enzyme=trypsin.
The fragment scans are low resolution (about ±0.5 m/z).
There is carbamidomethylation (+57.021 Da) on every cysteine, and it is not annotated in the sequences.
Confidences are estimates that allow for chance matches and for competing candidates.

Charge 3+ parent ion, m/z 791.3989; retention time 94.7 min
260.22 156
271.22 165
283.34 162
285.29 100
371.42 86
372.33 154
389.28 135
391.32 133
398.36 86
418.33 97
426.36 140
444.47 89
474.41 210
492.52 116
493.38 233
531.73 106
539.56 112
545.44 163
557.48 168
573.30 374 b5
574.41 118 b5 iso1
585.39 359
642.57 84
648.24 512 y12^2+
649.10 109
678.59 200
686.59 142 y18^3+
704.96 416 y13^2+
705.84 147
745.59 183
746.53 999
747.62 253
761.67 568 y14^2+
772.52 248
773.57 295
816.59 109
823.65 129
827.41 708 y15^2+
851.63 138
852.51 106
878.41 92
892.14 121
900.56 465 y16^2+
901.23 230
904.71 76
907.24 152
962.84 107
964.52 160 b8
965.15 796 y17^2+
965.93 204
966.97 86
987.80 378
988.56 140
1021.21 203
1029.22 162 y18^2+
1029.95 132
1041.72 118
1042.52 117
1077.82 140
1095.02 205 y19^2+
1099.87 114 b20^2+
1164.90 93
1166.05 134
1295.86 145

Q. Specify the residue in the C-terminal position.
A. Residue: arginine (R).

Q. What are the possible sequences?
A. LAMQEFMILPVGASSFKEAM[Oxidation]R [99%]

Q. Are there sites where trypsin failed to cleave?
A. The peptide has 1, after K17.

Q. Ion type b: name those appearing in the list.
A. b5, b8 and b20.

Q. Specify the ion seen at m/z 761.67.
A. At m/z 761.67 the ion is y14^2+, which denotes the last 14 residues (ILPVGASSFKEAMR), charge 2+.

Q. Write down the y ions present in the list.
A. y12, y13, y14, y15, y16, y17, y18 and y19.